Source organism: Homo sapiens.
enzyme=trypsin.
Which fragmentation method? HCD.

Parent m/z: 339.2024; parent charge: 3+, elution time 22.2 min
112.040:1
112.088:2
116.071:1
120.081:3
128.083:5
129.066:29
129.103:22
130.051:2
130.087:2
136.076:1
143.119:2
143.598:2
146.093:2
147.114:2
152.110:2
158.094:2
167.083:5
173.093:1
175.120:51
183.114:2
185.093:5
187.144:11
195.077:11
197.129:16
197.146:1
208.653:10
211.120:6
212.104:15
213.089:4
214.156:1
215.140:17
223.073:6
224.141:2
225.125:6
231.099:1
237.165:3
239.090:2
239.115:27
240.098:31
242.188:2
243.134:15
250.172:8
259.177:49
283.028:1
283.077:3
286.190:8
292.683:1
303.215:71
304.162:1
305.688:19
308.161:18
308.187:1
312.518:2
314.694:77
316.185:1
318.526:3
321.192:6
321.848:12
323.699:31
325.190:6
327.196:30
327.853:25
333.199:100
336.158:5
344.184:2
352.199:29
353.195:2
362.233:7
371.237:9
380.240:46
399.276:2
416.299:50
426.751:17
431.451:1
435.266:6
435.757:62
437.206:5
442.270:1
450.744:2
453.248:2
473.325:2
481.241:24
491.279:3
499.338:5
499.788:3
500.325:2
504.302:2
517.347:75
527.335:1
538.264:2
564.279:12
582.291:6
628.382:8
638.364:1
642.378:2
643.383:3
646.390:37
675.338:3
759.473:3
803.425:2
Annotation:
175.120	y1 +R
303.215	y2 +K
152.110	y2++
416.299	y3 +L
208.653	y3++
517.347	y4 +T
259.177	y4++
646.390	y5 +E
323.699	y5++
759.473	y6 +L
380.240	y6++
158.094	y1-NH3
286.190	y2-NH3
143.598	y2-NH3++
399.276	y3-NH3
499.338	y4-H2O
500.325	y4-NH3
250.172	y4-H2O++
628.382	y5-H2O
314.694	y5-H2O++
371.237	y6-H2O++
435.266	y7-H2O++
435.757	y7-NH3++
239.115	b2-H2O
240.098	b2-NH3
352.199	b3-H2O
481.241	b4-H2O
582.291	b5-H2O
333.199	prec-H2O+++
187.144	int TL-CO
197.129	int TL-H2O
213.089	int ET-H2O
215.140	int TL
225.125	int LE-H2O
231.099	int ET
242.188	int LK
243.134	int LE
344.184	int LET
112.088	imm. R-NH3
Ranking:
1. QQLETLKR (prob. 0.99)
Calculated monoisotopic mass: 1014.5822 Da
Source protein: DNA-directed RNA polymerase III subunit RPC3 (POLR3C, Q9BUI4)
Position in protein: 497-504
Measured neutral mass: 1014.585 Da